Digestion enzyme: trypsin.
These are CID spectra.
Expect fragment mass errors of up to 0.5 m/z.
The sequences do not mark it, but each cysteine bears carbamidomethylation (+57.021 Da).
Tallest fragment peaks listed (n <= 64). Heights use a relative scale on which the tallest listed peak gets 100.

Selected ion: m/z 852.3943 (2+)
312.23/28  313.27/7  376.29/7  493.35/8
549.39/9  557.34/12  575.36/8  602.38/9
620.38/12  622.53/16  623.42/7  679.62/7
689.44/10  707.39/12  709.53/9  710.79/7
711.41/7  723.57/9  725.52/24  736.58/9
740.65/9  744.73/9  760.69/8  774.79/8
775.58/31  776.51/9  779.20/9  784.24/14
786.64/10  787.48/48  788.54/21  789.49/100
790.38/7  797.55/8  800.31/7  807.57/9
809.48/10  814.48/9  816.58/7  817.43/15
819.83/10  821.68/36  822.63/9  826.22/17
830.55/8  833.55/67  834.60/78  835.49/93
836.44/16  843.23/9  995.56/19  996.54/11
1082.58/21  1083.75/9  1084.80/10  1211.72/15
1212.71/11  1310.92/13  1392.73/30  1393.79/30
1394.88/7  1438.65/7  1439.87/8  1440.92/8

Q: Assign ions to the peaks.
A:
789.49  b7-NH3
1392.73  b15
1393.79  b15 iso1
312.23  y2
1082.58  y12
995.56  y11
622.53  b5
1211.72  y13
784.24  y16²⁺
1310.92  y14
996.54  y11 iso1
1212.71  y13 iso1
740.65  y8
709.53  b6
1083.75  y12 iso1
797.55  y9
493.35  b4
1438.65  y15
376.29  b3-H2O
790.38  b7-NH3 iso1
623.42  b5 iso1

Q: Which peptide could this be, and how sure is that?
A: HQQVESPTGAGAGGDHR (99%)